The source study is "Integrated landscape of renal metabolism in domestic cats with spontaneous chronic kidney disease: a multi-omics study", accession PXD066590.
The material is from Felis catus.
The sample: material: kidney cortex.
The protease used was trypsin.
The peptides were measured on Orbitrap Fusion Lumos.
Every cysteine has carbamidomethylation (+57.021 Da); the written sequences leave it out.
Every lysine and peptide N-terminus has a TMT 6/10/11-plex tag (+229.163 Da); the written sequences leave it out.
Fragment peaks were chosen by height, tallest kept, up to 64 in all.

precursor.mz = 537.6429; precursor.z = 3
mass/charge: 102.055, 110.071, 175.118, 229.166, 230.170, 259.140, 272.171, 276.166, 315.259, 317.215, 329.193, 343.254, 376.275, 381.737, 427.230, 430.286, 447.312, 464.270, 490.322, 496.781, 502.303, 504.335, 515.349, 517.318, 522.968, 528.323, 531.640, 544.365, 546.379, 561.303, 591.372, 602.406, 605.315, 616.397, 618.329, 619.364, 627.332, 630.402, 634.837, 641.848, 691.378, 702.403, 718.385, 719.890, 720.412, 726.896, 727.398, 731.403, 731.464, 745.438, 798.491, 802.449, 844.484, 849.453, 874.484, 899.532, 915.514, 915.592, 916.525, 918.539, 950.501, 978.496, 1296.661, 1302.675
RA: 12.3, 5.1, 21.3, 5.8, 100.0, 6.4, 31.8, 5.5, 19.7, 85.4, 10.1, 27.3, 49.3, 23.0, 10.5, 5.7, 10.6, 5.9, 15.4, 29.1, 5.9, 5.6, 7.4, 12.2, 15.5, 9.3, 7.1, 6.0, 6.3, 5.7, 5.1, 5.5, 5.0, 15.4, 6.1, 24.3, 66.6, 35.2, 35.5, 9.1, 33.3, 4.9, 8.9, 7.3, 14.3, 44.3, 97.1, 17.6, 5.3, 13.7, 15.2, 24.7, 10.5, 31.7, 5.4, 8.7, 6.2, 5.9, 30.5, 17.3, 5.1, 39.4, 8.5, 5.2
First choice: LFETEETRK
Probability: 99%
Modified residues: only the fixed ones
Elemental formula: C66[13C]8H121N15[15N]2O22
Calculated monoisotopic mass: 1609.9081 Da
Precursor mass error: -0.8 ppm
Matched intensity: 47%
Bond coverage: 7 of 8
Protein match: Lysine--tRNA ligase (KARS1, A0ABI7W7T6)
Position in protein: 441-449
Order not fixed by the main ion series: T7-R8
Ions assigned: cleaved tag = 230.170 | y3++ = 317.215 | y1+ = 376.275 | b6+ = 978.496 | y8++ = 634.837 | b5+ = 849.453 | y6++ = 496.781 | b1+ = 343.254 | b3+ = 619.364 | y4++ = 381.737 | a1+ = 315.259 | b2+ = 490.322 | y3-NH3+ = 616.397 | b4+ = 720.412 | y4-NH3+ = 745.438 | E immonium = 102.055 | y2-NH3+ = 515.349 | prec-H2O+++ = 531.640 | b8++ = 618.329 | y7++ = 561.303 | y5-NH3+ = 874.484 | a3+ = 591.372 | a6+ = 950.501 | b4-H2O+ = 702.403